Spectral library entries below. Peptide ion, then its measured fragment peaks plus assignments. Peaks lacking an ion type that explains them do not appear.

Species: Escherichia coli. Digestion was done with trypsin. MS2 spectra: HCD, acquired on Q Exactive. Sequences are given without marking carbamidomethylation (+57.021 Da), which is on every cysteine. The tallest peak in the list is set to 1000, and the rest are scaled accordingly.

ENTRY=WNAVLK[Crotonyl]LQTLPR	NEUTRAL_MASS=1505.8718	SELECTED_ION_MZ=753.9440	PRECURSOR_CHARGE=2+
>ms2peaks
1036.651:1000 y(8)
159.092:846 imm. W
372.166:669 b(3)
301.129:603 b(2)
727.446:569 y(6)
923.567:561 y(7)
284.103:495 b(2)-NH3
272.172:490 y(2)
1206.758:442 y(10)
1135.721:415 y(9)
614.363:338 y(5)
355.139:223 b(3)-NH3
486.305:199 y(4)
1320.798:168 y(11)
175.119:139 y(1)
285.155:133 internal-NAV
310.212:127 internal-LK[Crotonyl]
385.256:123 y(3)
454.210:110 b(4)-NH3
255.145:82 y(2)-NH3
443.240:71 a(4)
471.234:69 b(4)
186.088:54 internal-NA
230.114:51 internal-QT
343.196:49 internal-LQT
567.292:49 b(5)-NH3
171.113:48 internal-AV
143.118:47 internal-AV-CO
1332.756:43 b(11)
480.318:43 internal-AVLK[Crotonyl]
398.240:42 internal-NAVL
584.316:38 b(5)
596.350:36 y(5)-H2O
409.282:35 internal-VLK[Crotonyl]
158.094:32 y(1)-NH3
325.188:32 internal-LQT-H2O
423.297:32 internal-LK[Crotonyl]L
780.435:32 b(6)
763.408:30 b(6)-NH3
597.338:29 y(5)-NH3
Certainty: 99%

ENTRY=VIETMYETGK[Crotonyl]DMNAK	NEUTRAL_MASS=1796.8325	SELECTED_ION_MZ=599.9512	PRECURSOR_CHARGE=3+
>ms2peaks
136.076:1000 imm. Y
185.165:762 a(2)
578.257:673 y(5)
831.408:387 y(7)
932.448:368 y(8)
147.113:356 y(1)
102.055:333 imm. E
213.159:331 b(2)
129.102:257 y(1)-H2O
463.233:230 y(4)
104.053:221 imm. M
130.086:211 y(1)-NH3
603.779:169 y(10)-H2O++
425.240:159 b(4)-H2O
774.386:156 y(6)
332.192:151 y(3)
486.220:96 y(12)+++
218.150:93 y(2)
201.123:82 y(2)-NH3
1043.474:75 y(9)-H2O
361.118:71 internal-DMN
387.694:65 y(6)++
Certainty: 99%